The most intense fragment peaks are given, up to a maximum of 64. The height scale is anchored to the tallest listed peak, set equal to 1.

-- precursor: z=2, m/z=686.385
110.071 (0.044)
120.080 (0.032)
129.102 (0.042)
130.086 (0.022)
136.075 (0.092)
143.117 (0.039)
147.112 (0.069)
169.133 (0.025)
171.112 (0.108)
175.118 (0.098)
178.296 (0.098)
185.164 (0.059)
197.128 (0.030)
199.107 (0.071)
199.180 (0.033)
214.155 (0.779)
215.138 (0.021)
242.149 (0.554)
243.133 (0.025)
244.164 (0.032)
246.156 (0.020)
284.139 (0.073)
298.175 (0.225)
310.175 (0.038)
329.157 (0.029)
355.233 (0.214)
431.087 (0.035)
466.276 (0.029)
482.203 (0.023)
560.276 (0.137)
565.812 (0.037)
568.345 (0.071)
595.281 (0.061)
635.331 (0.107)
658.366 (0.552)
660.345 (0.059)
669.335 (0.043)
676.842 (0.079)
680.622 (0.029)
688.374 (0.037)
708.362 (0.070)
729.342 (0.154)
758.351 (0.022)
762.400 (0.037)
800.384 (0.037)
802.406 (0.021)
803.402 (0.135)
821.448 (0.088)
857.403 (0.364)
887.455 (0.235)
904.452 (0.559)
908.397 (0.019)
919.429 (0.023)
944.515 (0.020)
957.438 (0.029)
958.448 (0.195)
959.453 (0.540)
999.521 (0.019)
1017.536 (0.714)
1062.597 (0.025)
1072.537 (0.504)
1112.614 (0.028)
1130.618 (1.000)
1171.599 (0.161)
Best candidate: [+57.0215]-ALLLTDQHLYK
Conf.: outside chance
Labelled peaks:
1130.618,y_9
214.155,a_2
1017.536,y_8
904.452,y_7
242.149,b_2
355.233,b_3
803.402,y_6
136.075,imm Y
147.112,y_1
110.071,imm H
129.102,y_1-H2O
310.175,y_2
565.812,y_9 2+
688.374,y_5
197.128,internal-LT-H2O
1112.614,y_9-H2O
1062.597,b_9
130.086,y_1-NH3
215.138,internal-LT
999.521,y_8-H2O

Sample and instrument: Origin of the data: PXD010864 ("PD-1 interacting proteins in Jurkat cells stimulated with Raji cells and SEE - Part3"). The specimen is from Homo sapiens. Sample details: strain: Jurkat T cells with Raji B cells; material: cell lysate; extract: Strep-Tactin affinity purification of PD-1 complexes. Proteins were digested with trypsin. The instrument used was Orbitrap Fusion Lumos. These are deconvoluted peaks, so an ion of higher charge, the precursor included, can appear at its 1+ m/z.